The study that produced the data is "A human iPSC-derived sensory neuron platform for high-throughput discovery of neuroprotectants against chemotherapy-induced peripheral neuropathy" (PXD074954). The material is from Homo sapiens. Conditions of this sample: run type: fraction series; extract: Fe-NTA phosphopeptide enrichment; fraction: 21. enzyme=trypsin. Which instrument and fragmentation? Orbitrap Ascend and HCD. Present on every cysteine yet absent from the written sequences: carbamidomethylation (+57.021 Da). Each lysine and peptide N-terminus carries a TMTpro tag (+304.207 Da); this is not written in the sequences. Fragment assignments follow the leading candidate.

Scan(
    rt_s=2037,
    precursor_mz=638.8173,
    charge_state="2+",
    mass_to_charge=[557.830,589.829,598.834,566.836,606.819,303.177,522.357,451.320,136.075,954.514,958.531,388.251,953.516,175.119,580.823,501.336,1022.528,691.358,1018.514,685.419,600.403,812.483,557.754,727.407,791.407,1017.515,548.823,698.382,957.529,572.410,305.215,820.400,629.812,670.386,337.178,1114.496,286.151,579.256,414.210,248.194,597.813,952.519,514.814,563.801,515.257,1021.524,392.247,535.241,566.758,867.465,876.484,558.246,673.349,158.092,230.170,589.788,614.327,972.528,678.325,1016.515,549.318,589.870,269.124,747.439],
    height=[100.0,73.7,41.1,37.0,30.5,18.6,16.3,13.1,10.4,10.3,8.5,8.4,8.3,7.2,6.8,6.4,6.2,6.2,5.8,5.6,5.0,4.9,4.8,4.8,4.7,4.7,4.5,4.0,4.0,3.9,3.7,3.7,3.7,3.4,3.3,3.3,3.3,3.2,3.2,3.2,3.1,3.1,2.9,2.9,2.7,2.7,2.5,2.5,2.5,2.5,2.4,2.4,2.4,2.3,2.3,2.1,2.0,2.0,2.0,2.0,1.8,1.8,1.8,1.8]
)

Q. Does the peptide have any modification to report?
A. Yes. On the peptide: phosphorylation on T1 and oxidation on M4.

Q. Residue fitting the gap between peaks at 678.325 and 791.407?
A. The gap equals 113.082 and corresponds to leucine or isoleucine (L/I), which has a residue mass of 113.084.

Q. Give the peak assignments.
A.
y1: 175.119
y2: 303.177
y4: 579.256
y5: 678.325
y6: 791.407
b3: 698.382
y1-NH3: 158.092
y2-NH3: 286.151
y3-H2O: 414.210
y4-CH4SO: 515.257
y5-CH4SO: 614.327
y6-CH4SO: 727.407
b2-H3PO4: 501.336
b3-H3PO4: 600.403
b4-H3PO4: 747.439
b5-H3PO4: 876.484
a3: 670.386
prec-H3PO4 2+: 589.829
prec-CH4SO 2+: 606.819
prec-H2O 2+: 629.812
tag ion: 305.215

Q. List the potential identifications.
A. T[Phospho]LVM[Oxidation]EQR
Match confidence: 99%

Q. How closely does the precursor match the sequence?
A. Calc. m/z 638.8182, error -1.4 ppm.

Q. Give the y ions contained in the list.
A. y1, y2, y4, y5 and y6.

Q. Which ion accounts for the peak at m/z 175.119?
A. Assignment for m/z 175.119: y1, i.e. the last residue (R), charge 1+.

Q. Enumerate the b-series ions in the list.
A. b3.